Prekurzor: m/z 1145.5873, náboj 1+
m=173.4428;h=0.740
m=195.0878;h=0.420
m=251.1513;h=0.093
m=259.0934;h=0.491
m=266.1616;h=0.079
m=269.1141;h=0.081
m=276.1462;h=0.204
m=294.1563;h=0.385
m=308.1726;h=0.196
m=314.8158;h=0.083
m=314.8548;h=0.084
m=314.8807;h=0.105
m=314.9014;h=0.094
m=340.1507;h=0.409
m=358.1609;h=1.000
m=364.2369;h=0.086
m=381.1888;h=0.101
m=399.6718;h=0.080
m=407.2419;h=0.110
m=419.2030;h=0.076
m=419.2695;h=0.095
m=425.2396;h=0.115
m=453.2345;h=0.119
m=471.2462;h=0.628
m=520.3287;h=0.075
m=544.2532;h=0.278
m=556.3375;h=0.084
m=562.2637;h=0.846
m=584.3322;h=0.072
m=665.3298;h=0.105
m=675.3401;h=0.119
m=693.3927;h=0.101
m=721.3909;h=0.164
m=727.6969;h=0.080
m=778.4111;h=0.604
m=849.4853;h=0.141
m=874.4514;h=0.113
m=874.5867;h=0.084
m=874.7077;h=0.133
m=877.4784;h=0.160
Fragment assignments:
m/z 269.1141: y2
m/z 562.2637: y5
m/z 259.0934: b2
m/z 358.1609: b3
m/z 471.2462: b4
m/z 584.3322: b5
m/z 721.3909: b6
m/z 778.4111: b7
m/z 877.4784: b8
m/z 544.2532: y5-H2O
m/z 556.3375: a5
m/z 693.3927: a6
m/z 849.4853: a8
m/z 195.0878: int HG
m/z 251.1513: int IH
m/z 294.1563: int HGV
m/z 308.1726: int IHG
m/z 364.2369: int LIH
m/z 381.1888: int HGVS
m/z 407.2419: int IHGV
Best candidate: EEVLIHGVSY (very high, 99%)
Formula: C52H80N12O17
Error: +3.1 ppm
Matched intensity: 67%
Bond coverage: 7 of 9
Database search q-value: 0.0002
Source protein: Kelch-like protein 22 (KLHL22, Q53GT1)
Location: 89-98
Measured neutral mass: 1144.580 Da

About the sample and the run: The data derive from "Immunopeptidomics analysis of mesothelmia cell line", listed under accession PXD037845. In terms of species, the sample is from Homo sapiens. The experiment did not involve protease digestion of the sample. MS used: Orbitrap Fusion.